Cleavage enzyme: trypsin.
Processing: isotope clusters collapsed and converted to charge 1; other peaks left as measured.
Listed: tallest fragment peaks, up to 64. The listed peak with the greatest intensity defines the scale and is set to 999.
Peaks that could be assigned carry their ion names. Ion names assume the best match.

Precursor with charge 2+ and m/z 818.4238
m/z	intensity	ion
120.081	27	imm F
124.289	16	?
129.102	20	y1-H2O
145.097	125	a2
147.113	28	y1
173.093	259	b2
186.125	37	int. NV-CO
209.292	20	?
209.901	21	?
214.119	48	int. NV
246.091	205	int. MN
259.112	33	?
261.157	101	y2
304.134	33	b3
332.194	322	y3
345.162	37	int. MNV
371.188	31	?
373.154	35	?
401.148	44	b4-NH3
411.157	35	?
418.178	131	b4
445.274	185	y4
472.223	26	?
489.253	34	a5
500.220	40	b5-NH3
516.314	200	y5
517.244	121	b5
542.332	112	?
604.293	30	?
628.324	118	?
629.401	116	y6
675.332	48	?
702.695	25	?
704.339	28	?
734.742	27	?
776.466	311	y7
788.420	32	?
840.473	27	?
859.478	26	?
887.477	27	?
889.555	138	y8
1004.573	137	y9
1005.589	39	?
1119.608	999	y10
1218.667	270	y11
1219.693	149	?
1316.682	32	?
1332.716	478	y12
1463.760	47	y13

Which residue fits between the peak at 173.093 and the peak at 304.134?
The interval measures 131.041 and matches methionine (M), residue mass 131.040.

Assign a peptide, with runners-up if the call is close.
TAMNVN[+0.9840]DIFLAIANK
Reliability: 0.99
Other possibilities: nothing close

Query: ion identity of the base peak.
m/z 1119.608: y10, the last 10 residues (NDIFLAIANK), charge 1+.

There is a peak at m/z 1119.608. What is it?
The annotation at m/z 1119.608 is y10, which stands for the last 10 residues (NDIFLAIANK), charge 1+.

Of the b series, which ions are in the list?
b2, b3, b4 and b5.